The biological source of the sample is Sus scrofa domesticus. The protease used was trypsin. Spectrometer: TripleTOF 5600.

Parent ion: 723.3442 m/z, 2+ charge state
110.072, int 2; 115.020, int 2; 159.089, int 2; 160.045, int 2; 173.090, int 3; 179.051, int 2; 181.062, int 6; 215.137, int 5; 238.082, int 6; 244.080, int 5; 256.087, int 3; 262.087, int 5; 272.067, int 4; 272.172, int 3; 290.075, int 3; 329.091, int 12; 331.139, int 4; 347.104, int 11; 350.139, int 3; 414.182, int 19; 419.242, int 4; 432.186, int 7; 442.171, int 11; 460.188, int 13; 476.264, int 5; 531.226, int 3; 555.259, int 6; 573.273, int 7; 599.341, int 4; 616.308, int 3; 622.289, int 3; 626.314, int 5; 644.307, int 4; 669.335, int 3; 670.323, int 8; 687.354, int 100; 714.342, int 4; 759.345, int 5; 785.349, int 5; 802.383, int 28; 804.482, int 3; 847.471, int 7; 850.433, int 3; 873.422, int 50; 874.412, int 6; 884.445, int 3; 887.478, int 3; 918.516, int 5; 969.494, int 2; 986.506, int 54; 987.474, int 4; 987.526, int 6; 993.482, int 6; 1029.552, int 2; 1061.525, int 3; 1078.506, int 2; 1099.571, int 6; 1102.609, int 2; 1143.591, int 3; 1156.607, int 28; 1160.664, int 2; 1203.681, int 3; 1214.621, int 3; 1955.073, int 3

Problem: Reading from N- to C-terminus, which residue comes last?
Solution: The residue is arginine (R).

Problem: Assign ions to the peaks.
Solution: 419.242 y3; 476.264 y4; 687.354 y6; 802.383 y7; 873.422 y8; 986.506 y9; 1099.571 y10; 1156.607 y11; 347.104 b3; 460.188 b4; 573.273 b5; 644.307 b6; 759.345 b7; 670.323 y6-NH3; 785.349 y7-NH3; 969.494 y9-NH3; 272.067 b2-H2O; 329.091 b3-H2O; 442.171 b4-H2O; 555.259 b5-H2O; 262.087 a2; 714.342 prec-H2O 2+

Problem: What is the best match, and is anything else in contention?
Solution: EC(cam)GILADPNGPFR [99%]